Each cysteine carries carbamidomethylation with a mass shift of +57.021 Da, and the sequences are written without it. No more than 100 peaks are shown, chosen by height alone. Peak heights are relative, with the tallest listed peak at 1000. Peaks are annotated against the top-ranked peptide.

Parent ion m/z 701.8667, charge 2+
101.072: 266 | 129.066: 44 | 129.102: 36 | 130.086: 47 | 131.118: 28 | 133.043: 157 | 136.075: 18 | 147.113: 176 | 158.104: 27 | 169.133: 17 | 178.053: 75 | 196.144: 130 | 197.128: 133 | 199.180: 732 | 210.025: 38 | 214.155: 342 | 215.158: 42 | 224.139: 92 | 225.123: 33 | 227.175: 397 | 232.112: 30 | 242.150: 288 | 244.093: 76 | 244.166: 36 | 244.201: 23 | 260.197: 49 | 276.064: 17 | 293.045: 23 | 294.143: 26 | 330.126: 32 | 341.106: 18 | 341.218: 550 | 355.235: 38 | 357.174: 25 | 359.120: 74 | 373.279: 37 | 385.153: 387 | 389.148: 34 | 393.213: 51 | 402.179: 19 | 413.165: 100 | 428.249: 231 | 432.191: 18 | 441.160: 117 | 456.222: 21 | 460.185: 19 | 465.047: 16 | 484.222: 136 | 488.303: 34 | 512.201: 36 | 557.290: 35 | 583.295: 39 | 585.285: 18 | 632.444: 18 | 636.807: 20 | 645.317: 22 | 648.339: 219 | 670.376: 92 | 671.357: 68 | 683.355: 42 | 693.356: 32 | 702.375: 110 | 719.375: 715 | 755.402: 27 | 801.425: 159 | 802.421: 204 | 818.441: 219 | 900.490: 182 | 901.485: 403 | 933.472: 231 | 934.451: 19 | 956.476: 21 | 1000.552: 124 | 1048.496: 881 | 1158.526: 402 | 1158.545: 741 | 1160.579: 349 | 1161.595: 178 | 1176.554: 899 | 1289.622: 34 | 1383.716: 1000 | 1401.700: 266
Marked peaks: 147.113 (y1) | 260.197 (y2) | 373.279 (y3) | 488.303 (y4) | 648.339 (y5) | 719.375 (y6) | 818.441 (y7) | 933.472 (y8) | 1048.496 (y9) | 1176.554 (y10) | 1289.622 (y11) | 645.317 (y11²⁺) | 227.175 (b2) | 355.235 (b3) | 585.285 (b5) | 755.402 (b7) | 129.102 (y1-H2O) | 130.086 (y1-NH3) | 801.425 (y7-NH3) | 1158.545 (y10-H2O) | 636.807 (y11-NH3²⁺) | 199.180 (a2) | 557.290 (a5) | 693.356 (p-NH3²⁺) | 214.155 (internal LQ-CO) | 242.150 (internal LQ) | 244.093 (internal QD) | 276.064 (internal CD) | 330.126 (internal DDV) | 357.174 (internal LQD) | 359.120 (internal QDD) | 389.148 (internal CDI) | 460.185 (internal ACDI) | 101.072 (Q immonium) | 133.043 (C(cam) immonium) | 215.158 (internal LQ-CO+i)
Suggested sequence: ILQDDVACDIIK, 0.99
Modified residues: only the fixed ones | Molecular formula: C60H103N15O21S | Mass error: +1.1 ppm | Explained intensity: 54% | Bond coverage: 11 of 11 | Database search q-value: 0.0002 | From protein: KRR1 small subunit processome component homolog (KRR1, Q13601) | Location: 135-146 | Protein's organism: Homo sapiens | Observed mass: 1401.719 Da | Residues the ladder does not order: none

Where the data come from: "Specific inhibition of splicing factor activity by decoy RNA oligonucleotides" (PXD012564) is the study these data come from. Derived from Homo sapiens. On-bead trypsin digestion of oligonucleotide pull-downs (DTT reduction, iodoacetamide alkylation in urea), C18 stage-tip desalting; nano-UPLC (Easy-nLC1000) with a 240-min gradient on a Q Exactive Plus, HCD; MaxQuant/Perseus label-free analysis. The sample: strain: HEK293; material: nuclear extract; extract: biotinylated RNA oligonucleotide pull-down. Digestion was done with trypsin. Multiply charged fragments may be listed at their singly charged m/z, since the data were charge-deconvoluted.